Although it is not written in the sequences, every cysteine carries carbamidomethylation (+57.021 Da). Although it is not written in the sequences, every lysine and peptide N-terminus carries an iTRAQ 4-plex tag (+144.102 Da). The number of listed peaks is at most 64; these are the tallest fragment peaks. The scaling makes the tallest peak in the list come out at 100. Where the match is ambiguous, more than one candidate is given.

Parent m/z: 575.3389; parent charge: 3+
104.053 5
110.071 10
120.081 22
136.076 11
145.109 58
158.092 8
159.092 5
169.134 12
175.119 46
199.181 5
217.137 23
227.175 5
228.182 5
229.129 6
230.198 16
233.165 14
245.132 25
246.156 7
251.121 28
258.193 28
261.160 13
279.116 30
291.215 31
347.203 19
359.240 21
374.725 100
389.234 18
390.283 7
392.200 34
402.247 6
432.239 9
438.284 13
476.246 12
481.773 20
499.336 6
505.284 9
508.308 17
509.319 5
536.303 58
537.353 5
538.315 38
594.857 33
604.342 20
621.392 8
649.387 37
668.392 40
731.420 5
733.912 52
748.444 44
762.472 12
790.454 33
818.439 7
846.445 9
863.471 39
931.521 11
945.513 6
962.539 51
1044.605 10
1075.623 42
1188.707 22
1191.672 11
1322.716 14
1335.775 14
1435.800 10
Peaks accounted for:
175.119,y1
246.156,y2
347.203,y3
476.246,y4
748.444,y5
374.725,y5^2
863.471,y6
432.239,y6^2
962.539,y7
481.773,y7^2
1075.623,y8
538.315,y8^2
1188.707,y9
594.857,y9^2
1335.775,y10
668.392,y10^2
733.912,y11^2
258.193,b1
389.234,b2
536.303,b3
649.387,b4
762.472,b5
158.092,y1-17
229.129,y2-17
731.420,y5-17
846.445,y6-17
945.513,y7-17
230.198,a1
508.308,a3
621.392,a4
199.181,internal LL-28
227.175,internal LL
233.165,internal FL-28
251.121,internal MF-28
261.160,internal FL
279.116,internal MF
392.200,internal MFL
402.247,internal KE
505.284,internal MFLL
104.053,imm. M
120.081,imm. F
145.109,cleaved tag
Leading candidate: IMFLLVDKETAR [0.99]
Mods: only the fixed ones
Calculated monoisotopic mass: 1722.9946 Da
Error: +0.2 ppm
Explained intensity: 78%
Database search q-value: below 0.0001
Species: Mus musculus
Residues whose order the peaks leave open: none

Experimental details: The biological source of the sample is Mus musculus. Recorded for this sample: material: sperm; itraq mix: Cmtm4 knockout and wild type. The proteins were cleaved with trypsin. For these measurements the instrument was Q Exactive.